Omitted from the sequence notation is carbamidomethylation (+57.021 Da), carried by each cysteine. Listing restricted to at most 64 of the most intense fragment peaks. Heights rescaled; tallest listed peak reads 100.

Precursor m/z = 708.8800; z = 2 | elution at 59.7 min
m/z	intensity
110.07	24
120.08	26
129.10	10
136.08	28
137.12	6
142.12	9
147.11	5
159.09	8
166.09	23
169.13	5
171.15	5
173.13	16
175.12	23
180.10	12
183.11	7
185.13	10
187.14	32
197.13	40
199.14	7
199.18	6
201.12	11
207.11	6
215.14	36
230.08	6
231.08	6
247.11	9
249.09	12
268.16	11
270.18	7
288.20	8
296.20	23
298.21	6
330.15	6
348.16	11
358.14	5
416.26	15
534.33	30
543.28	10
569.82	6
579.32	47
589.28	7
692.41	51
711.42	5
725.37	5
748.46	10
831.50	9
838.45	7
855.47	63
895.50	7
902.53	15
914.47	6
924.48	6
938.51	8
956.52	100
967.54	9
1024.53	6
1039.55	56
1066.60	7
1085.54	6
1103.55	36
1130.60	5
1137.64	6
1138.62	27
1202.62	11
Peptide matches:
1. LTVM(ox)TYLYQIR (confidence 99%)
Molecular formula: C65H105N15O18S
Calculated mass: 1415.7483 Da
Error: -2.0 ppm
Share of listed intensity explained: 67%
Taxon: Homo sapiens
Neutral mass: 1415.745 Da
Order taken from the database: L1-T2
Assignments: {"175.12": "y1", "288.20": "y2", "416.26": "y3", "579.32": "y4", "692.41": "y5", "855.47": "y6", "956.52": "y7", "1103.55": "y8", "1202.62": "y9", "215.14": "b2", "938.51": "y7-H2O", "1039.55": "y8-CH4SO", "1085.54": "y8-H2O", "543.28": "y8-H2O++", "1138.62": "y9-CH4SO", "197.13": "b2-H2O", "296.20": "b3-H2O", "187.14": "a2", "173.13": "internal TV-CO", "183.11": "internal TV-H2O", "201.12": "internal TV", "231.08": "internal M(ox)T-H2O", "247.11": "internal VM(ox)", "249.09": "internal M(ox)T", "330.15": "internal TVM(ox)-H2O", "348.16": "internal TVM(ox)", "136.08": "immonium Y"}

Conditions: Organism of origin: Homo sapiens. Conditions of this sample: strain: HEK293; material: cells; method: SILAC labelling; fraction: 13. Cleaved with trypsin. The data were collected using HCD fragmentation.